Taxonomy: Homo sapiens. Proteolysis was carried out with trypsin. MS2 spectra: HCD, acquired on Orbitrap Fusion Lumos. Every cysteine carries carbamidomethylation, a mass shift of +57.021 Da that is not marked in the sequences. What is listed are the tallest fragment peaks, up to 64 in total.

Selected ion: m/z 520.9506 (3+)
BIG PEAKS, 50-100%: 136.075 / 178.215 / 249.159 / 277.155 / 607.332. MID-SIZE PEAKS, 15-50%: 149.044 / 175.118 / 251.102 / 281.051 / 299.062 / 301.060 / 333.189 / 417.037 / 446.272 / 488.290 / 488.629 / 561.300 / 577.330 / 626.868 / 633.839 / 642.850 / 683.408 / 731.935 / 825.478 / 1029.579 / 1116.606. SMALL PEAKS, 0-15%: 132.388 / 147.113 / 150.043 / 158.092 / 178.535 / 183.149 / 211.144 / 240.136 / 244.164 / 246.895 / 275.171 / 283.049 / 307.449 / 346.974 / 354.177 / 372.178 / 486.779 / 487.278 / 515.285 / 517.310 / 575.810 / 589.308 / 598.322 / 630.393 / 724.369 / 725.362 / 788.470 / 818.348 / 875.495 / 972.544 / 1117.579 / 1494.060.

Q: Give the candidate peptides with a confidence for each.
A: YLAPSGPSGTLK(+114.04)AGK (secure, 99%)

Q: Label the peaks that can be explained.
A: Y immonium (136.075), y1 (147.113), a2 (249.159), y3 (275.171), b2 (277.155), y9(2+) (486.779), y10(2+) (515.285), y4 (517.310), a6 (561.300), b6 (589.308), y12-H2O(2+) (598.322), y12(2+) (607.332), y5 (630.393), y13-H2O(2+) (633.839), y13(2+) (642.850), y7 (788.470), y8 (875.495), y9 (972.544), y10 (1029.579), y11 (1116.606)

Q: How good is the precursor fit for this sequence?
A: The calculated m/z equals 520.9509; accordingly, the error equals -0.5 ppm.

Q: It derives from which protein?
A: Fascin (FSCN1, Q16658), residues 230 to 244.

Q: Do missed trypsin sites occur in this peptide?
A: Missed cleavages: none.

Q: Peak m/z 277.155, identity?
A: You are looking at b2 at m/z 277.155, which corresponds to the first 2 residues (YL), charge 1+.